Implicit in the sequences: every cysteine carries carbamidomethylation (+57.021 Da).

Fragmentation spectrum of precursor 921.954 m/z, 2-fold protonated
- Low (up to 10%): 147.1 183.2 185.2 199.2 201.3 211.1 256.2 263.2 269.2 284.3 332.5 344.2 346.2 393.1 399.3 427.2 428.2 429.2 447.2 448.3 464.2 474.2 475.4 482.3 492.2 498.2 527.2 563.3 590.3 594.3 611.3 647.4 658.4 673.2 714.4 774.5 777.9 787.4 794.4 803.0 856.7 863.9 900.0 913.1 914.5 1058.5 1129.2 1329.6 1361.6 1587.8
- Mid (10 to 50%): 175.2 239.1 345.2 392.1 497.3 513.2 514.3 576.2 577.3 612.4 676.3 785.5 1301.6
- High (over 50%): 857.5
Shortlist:
* VRPEGTCEEASLPLER (confidence 90%)
Molecular formula: C76H127N23O28S | Calculated monoisotopic mass: 1841.8942 Da | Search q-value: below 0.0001 | Taxon: Homo sapiens | Observed mass: 1841.893 Da
Assigned peaks:
| m/z | ion |
|---|---|
| 175.2 | y1 |
| 239.1 | b2-17 |
| 256.2 | b2 |
| 399.3 | y3-18 |
| 464.2 | b4-18 |
| 482.3 | b4 |
| 497.3 | y4-17 |
| 513.2 | y9-18(2+) |
| 514.3 | y4 |
| 612.4 | a6 |
| 714.4 | y6 |
| 785.5 | y7 |
| 794.4 | y14(2+) |
| 913.1 | parent-18(2+) |
| 914.5 | y8 |
| 1058.5 | b9 |
| 1301.6 | a12 |
| 1329.6 | b12 |
| 1361.6 | y12 |
| 1587.8 | y14 |

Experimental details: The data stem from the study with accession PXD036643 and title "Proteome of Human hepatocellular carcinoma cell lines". The sample is from Homo sapiens. The sample: run type: fraction series; strain: HCCLM3; material: cultured cells; health: hepatocellular carcinoma; medium: DMEM with 10% fetal bovine serum; extract: whole-cell lysate tryptic peptides, high-pH reversed-phase fractionated; fraction: 2. Digestion was done with trypsin. Spectra were recorded on Q Exactive HF using HCD fragmentation. Fragment masses are of low resolution, good to about 0.5 m/z.